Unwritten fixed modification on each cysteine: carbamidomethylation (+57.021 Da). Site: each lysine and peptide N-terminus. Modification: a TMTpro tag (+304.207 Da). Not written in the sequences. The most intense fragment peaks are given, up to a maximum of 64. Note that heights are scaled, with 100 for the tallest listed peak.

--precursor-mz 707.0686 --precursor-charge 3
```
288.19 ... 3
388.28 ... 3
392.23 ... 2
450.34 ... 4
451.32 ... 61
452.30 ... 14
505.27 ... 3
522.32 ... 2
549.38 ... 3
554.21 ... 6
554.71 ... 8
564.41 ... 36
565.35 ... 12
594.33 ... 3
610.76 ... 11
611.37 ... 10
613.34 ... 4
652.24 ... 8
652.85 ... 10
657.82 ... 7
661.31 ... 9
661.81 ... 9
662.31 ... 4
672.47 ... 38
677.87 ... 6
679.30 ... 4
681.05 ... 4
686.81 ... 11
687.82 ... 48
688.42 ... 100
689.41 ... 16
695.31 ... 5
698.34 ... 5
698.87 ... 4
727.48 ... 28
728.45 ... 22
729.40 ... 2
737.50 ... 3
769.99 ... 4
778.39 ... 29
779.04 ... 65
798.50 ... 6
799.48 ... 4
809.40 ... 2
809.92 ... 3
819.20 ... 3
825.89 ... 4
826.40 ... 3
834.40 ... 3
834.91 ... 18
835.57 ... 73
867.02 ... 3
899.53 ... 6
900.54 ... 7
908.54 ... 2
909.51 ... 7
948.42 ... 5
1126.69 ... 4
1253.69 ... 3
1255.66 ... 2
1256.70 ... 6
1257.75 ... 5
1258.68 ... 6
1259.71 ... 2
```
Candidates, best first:
- GGSQSISDALTAYLK (high, 90%)
Matched intensity: 36% | Measured neutral mass: 2118.184 Da
What each peak is:
```
288.19 ... 3 none
388.28 ... 3 none
392.23 ... 2 none
450.34 ... 4 none
451.32 ... 61 y1
452.30 ... 14 y1 iso1
505.27 ... 3 none
522.32 ... 2 none
549.38 ... 3 none
554.21 ... 6 none
554.71 ... 8 none
564.41 ... 36 y2
565.35 ... 12 y2 iso1
594.33 ... 3 none
610.76 ... 11 b10^2
611.37 ... 10 none
613.34 ... 4 none
652.24 ... 8 b11-H2O^2
652.85 ... 10 none
657.82 ... 7 none
661.31 ... 9 b11^2
661.81 ... 9 none
662.31 ... 4 none
672.47 ... 38 none
677.87 ... 6 none
679.30 ... 4 none
681.05 ... 4 none
686.81 ... 11 none
687.82 ... 48 b12-H2O^2
688.42 ... 100 none
689.41 ... 16 none
695.31 ... 5 none
698.34 ... 5 none
698.87 ... 4 none
727.48 ... 28 y3
728.45 ... 22 none
729.40 ... 2 none
737.50 ... 3 none
769.99 ... 4 none
778.39 ... 29 b13^2
779.04 ... 65 none
798.50 ... 6 y4
799.48 ... 4 none
809.40 ... 2 none
809.92 ... 3 none
819.20 ... 3 none
825.89 ... 4 none
826.40 ... 3 none
834.40 ... 3 b6
834.91 ... 18 b14^2
835.57 ... 73 none
867.02 ... 3 none
899.53 ... 6 y5
900.54 ... 7 none
908.54 ... 2 none
909.51 ... 7 none
948.42 ... 5 none
1126.69 ... 4 none
1253.69 ... 3 none
1255.66 ... 2 none
1256.70 ... 6 none
1257.75 ... 5 none
1258.68 ... 6 none
1259.71 ... 2 none
```

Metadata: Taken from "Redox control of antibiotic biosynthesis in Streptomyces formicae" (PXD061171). Organism of origin: Streptomyces formicae. Sample details: material: whole-cell biomass; medium: SFM agar; time: 5 days growth. The proteins had been digested by trypsin. Run on Orbitrap Eclipse, fragmented with CID. Fragment masses are of low resolution, good to about 0.5 m/z.